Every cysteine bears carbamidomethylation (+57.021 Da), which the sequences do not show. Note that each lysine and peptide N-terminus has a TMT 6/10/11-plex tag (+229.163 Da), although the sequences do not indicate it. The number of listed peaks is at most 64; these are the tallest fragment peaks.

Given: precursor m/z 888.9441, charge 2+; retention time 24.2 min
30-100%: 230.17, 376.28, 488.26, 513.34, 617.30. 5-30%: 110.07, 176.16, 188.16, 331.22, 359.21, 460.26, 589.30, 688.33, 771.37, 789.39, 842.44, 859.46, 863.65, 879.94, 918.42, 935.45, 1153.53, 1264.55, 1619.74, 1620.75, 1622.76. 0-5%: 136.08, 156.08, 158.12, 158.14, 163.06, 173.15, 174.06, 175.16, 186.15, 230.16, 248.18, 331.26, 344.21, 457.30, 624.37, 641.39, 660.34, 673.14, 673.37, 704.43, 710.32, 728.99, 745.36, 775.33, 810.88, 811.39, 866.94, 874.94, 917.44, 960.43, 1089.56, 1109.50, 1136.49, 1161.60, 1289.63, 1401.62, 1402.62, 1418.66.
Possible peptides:
1. EEEATEW[Dioxidation]QHK | 0.90
Mods: dioxidation on W7
Chemical formula: C71[13C]8H119N17[15N]2O27
Calculated monoisotopic mass: 1775.8732 Da
Mass error: +0.3 ppm
Matched intensity: 75%
Bonds covered: 9 of 9
Neutral mass: 1775.874 Da
Order not fixed by the main ion series: none
Fragment annotation: y1 376.28; y2 513.34; y3 641.39; y4 859.46; y6 1089.56; y8 1289.63; b1 359.21; b2 488.26; b3 617.30; b4 688.33; b5 789.39; b6 918.42; b7 1136.49; b8 1264.55; b9 1401.62; y3-NH3 624.37; y4-NH3 842.44; b5-H2O 771.37; a1 331.22; a2 460.26; a3 589.30; a4 660.34; precursor-H2O++ 879.94; immonium H 110.07; cleaved tag 230.17; b9 isotope 1402.62

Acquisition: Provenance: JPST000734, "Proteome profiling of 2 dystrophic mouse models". This sample is of Mus musculus origin. Sample conditions: strain: C57BL/6 background; material: tibialis anterior muscle; health: mixed: healthy and Duchenne muscular dystrophy models; multiplexed genotypes: wild type, mdx, mdx52 (3 mice each); fraction: IEF fraction 47. The sample was digested using trypsin. MS2 spectra: HCD, acquired on Q Exactive.